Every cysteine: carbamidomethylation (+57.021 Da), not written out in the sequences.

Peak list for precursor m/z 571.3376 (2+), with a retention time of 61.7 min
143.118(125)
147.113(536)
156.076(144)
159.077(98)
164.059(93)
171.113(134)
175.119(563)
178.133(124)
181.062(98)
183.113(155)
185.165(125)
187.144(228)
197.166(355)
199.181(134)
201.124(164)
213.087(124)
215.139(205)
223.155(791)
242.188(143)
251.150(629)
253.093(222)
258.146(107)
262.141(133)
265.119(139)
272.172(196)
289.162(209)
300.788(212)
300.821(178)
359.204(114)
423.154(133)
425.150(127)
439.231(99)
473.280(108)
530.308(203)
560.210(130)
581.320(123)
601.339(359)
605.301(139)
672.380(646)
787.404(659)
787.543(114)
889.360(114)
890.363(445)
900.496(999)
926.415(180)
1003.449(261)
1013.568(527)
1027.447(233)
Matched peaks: 175.119 -> y1, 242.188 -> b2, 473.280 -> y4, 530.308 -> y5, 601.339 -> y6, 672.380 -> y7, 787.404 -> y8, 900.496 -> y9, 1013.568 -> y10
Likeliest peptide: KLLDAAGANLR
Match probability: 0.99
Alternative assignments: nothing close
Mods: none | Theoretical neutral mass: 1140.6615 Da | Precursor mass error: -0.8 ppm | Explained intensity: 35% | Bond coverage: 8 of 10

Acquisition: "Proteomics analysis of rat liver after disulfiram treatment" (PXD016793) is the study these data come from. Sample source (organism): Rattus norvegicus. Sample conditions: strain: Sprague-Dawley; material: liver; treatment: disulfiram; dose: 100 mg/kg body weight; medium: standard diet; time: 12 weeks. enzyme=trypsin. Instrument: Q Exactive, HCD.